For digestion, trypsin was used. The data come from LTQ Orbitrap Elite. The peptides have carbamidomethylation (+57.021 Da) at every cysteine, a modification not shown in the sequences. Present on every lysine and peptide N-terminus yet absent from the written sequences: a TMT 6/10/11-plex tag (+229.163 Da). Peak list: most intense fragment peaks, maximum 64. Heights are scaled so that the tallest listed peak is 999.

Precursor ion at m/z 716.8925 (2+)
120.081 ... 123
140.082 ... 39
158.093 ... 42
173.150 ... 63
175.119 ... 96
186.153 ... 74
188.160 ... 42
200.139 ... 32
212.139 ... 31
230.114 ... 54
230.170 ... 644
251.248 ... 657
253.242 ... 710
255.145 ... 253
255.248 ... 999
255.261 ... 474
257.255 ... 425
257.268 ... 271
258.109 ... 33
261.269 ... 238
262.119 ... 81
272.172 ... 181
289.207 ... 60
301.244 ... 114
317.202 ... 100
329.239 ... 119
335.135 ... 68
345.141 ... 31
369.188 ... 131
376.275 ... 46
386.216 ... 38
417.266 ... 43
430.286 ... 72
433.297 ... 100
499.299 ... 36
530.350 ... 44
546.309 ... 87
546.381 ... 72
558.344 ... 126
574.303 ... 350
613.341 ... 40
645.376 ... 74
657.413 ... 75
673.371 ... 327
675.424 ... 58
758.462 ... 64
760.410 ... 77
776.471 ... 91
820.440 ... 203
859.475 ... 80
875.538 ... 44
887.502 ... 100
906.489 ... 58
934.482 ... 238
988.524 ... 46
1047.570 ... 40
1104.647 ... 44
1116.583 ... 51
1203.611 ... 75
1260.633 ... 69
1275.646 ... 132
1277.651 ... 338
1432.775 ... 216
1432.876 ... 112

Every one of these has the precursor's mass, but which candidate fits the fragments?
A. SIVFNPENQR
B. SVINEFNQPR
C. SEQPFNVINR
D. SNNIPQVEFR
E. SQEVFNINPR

The peptide is SQEVFNINPR (E). Matched b and y ions: 5 for A, 4 for B, 5 for C, 3 for D and 15 for E.

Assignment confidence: 99%
What each peak is: 230.170 [tag ion]; 574.303 [b3]; 673.371 [b4]; 255.145 [y2-NH3]; 934.482 [b6]; 1432.775 [p]; 820.440 [b5]; 272.172 [y2]; 369.188 [y3-NH3]; 120.081 [immonium F]; 317.202 [b1]; 175.119 [y1]; 546.309 [a3]; 859.475 [y7]; 760.410 [y6]; 645.376 [a4]; 289.207 [a1]; 906.489 [a6]; 1116.583 [y9]; 988.524 [y8]; 417.266 [a2]; 158.093 [y1-NH3]; 1047.570 [b7]; 613.341 [y5]; 386.216 [y3]; 499.299 [y4]
Probably co-isolated: VTQVTEIGK/2 at m/z 716.94, with 376.275 [y1]; 430.286 [b2]; 433.297 [y2]; 546.381 [y3]; 558.344 [b3]; 657.413 [b4]; 675.424 [y4]; 758.462 [b5]; 776.471 [y5]; 875.538 [y6]; 887.502 [b6]; 1104.647 [y8]